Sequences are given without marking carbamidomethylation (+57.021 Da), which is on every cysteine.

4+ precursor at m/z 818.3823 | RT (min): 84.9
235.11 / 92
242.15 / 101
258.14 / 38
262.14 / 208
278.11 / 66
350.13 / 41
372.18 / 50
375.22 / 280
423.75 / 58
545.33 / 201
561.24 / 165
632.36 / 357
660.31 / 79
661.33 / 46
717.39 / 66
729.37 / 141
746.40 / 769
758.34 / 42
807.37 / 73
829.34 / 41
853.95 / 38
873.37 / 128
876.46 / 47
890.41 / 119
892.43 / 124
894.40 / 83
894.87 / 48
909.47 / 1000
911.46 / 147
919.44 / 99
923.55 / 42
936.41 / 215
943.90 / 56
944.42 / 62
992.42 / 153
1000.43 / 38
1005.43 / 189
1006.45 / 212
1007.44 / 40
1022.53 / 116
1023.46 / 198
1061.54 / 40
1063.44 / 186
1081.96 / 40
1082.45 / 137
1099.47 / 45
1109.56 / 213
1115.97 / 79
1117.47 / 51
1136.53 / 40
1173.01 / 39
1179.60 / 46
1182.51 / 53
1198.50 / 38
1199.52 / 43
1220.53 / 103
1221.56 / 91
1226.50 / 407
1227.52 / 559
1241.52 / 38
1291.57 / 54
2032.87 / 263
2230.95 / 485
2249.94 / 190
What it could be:
1. SFDSALHDW(kyn)YPPGHGDVFESLYNSGILDK, 90%
Modified residues: oxidation to kynurenine on W9
Chemical formula: C149H208N36O48
Error: +1.8 ppm
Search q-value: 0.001
Protein match: UTP--glucose-1-phosphate uridylyltransferase (SMACR_04810, A0A8S8ZWD4)
Residues: 223-251
Protein's organism: Sordaria macrospora
Order not shown by the fragments: S1-F2, S4-H7, P11-F18, G25-I26, D28-K29
Fragment assignments:
235.11 b_2
258.14 internal SGI
262.14 y_2
278.11 internal YN
350.13 b_3
372.18 internal NSGI
375.22 y_3
545.33 y_5
561.24 internal PPGHGD
632.36 y_6
729.37 y_7-NH3
746.40 y_7
758.34 b_7
873.37 b_8
892.43 y_8-NH3
909.47 y_8
1022.53 y_9
1063.44 b_9
1109.56 y_10
1115.97 b_20-H2O++
1226.50 b_10
1227.52 b_10 13C
2032.87 b_18
2230.95 b_20-H2O

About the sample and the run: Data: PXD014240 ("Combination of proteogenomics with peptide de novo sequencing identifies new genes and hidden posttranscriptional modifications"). Species of origin: Sordaria macrospora. Experimental condition: strain: R19027 (wild type); genotype: wild type; genome: PRJNA391581; material: mycelium; time: 7 days; medium: BMM liquid medium; method: trypsin digestion, pH 8. For digestion, trypsin was used.